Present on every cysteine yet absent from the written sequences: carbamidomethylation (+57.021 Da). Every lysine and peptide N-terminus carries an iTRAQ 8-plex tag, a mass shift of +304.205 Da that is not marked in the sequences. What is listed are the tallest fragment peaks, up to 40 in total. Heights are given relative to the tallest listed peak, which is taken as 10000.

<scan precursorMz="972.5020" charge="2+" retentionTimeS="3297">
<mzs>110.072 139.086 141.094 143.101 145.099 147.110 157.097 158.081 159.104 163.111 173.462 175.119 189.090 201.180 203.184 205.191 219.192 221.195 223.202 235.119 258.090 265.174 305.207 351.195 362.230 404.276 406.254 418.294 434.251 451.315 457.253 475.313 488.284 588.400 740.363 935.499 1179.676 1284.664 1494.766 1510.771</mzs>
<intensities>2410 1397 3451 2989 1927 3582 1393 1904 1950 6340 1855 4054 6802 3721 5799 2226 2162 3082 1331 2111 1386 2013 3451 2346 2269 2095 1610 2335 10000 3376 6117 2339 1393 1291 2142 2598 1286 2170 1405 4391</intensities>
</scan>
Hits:
#1 EPEPNFQLLDNPAR - strong, 90%
Chemical formula: C79[13C]7H134N23[15N]O27
Precursor error: -8.3 ppm
Explained intensity: 24%
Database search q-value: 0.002
Source protein: 26S proteasome non-ATPase regulatory subunit 1 (PSMD1, A0A0B8RTB9)
Neutral mass: 1942.989 Da
Order not fixed by the main ion series: P2-E3, P4-D10, N11-A13
Labelled peaks:
* 175.119 = y1+
* 406.254 = a1+
* 434.251 = b1+
* 457.253 = y4+
* 1284.664 = y11+
* 1510.771 = y13+

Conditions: The biological material was derived from Sus scrofa domesticus. Weaned piglets were fed a control diet (1.31% lysine), a lysine-deficient diet (0.83%), or a lysine-deficient diet followed by rescue with the control level, to test whether satellite cells and the mTORC1 pathway mediate lysine-driven muscle growth. Longissimus dorsi muscle from day 28 was analysed by 8-plex iTRAQ proteomics, with the three diet groups multiplexed in each run. Conditions of this sample: run type: fraction series; strain: Duroc x Landrace x Large White crossbred; material: longissimus dorsi skeletal muscle; multiplexed diets: control (1.31% lysine), lysine deficiency (0.83% lysine), lysine rescue, pooled reference; fraction: 10. The proteins were cleaved with trypsin. Instrument and fragmentation method: Orbitrap Fusion, HCD.